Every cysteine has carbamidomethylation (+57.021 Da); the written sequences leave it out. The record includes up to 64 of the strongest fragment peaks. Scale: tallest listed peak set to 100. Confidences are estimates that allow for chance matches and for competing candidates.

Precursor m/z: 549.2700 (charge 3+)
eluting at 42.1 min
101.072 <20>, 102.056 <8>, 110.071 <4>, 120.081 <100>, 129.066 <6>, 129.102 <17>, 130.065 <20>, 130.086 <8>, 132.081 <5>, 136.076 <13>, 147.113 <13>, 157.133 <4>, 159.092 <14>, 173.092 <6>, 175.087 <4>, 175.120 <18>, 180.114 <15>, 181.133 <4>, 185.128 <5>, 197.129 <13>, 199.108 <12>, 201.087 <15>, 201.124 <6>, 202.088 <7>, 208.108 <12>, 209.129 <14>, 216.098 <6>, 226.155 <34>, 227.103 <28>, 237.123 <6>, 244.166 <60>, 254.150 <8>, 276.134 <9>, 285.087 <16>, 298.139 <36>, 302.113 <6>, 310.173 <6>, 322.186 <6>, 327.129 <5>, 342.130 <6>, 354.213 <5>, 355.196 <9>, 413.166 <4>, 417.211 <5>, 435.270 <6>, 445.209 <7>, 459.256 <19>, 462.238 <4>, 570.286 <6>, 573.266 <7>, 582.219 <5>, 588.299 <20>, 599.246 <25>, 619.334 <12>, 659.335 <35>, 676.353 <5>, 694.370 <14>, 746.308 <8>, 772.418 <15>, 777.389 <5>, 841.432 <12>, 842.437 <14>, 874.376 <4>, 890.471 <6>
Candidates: {"WDPEAFQLAESQPK": "very likely, 90%"}
Calculated monoisotopic mass: 1644.7784 Da
Mass error: +5.9 ppm
Matched intensity: 67%
Bonds covered: 9 of 13
Taxon: Homo sapiens
Measured neutral mass: 1644.788 Da
Residues the ladder does not order: W1-D2, P3-A5, S11-Q12
Peak identities: 101.07 Q immonium, 102.06 E immonium, 120.08 F immonium, 129.10 y1-H2O, 130.09 y1-NH3, 147.11 y1, 157.13 internal-LA-CO, 159.09 W immonium, 173.09 internal-EA-CO, 185.13 internal-LA, 199.11 internal-PE-CO, 201.09 internal-EA, 216.10 internal-SQ, 226.16 y2-H2O, 227.10 internal-PE, 244.17 y2, 276.13 internal-FQ, 298.14 internal-PEA, 302.11 b2, 342.13 internal-DPE, 354.21 y3-H2O, 355.20 y3-NH3, 413.17 internal-DPEA, 445.21 internal-PEAF, 459.26 y4, 570.29 y5-H2O, 573.27 internal-PEAFQ, 588.30 y5, 599.25 b5, 659.34 y6, 746.31 b6, 772.42 y7, 874.38 b7

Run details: The specimen is from Homo sapiens. The sample: material: ejaculated spermatozoa. The proteins had been digested by trypsin. The data were collected using HCD fragmentation.